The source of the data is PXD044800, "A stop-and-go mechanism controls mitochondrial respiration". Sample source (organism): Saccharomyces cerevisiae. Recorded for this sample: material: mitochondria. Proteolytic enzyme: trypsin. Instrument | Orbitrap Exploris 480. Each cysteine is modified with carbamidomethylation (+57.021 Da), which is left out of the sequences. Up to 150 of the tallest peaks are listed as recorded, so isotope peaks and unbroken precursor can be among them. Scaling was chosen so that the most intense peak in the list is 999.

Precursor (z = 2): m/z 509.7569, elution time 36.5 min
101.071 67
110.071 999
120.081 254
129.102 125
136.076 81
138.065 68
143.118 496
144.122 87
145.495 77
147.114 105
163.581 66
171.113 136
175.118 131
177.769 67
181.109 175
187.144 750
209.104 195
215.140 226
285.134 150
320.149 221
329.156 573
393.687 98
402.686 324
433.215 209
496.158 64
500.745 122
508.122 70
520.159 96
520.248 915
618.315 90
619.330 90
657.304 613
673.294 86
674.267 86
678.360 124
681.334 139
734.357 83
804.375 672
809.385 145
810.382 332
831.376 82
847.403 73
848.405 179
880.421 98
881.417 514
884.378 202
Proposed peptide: TLFHSGNSR
Assignment confidence: 98%
Mass error: +0.1 ppm
Matched intensity: 59%
Cleavages seen: 5 of 8
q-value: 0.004
Protein: Uncharacterized protein YNR040W (YNR040W, P53736)
Location: 238-246
Neutral mass: 1017.499 Da
Order not fixed by the main ion series: T1-L2, G6-S8
What each peak is: {"175.118": "y1", "433.215": "y4", "520.248": "y5", "657.304": "y6", "329.156": "y6²⁺", "804.375": "y7", "402.686": "y7²⁺", "215.140": "b2", "320.149": "y6-H2O²⁺", "393.687": "y7-H2O²⁺", "187.144": "a2", "500.745": "prec-H2O²⁺", "285.134": "internal FH", "110.071": "imm. H", "120.081": "imm. F"}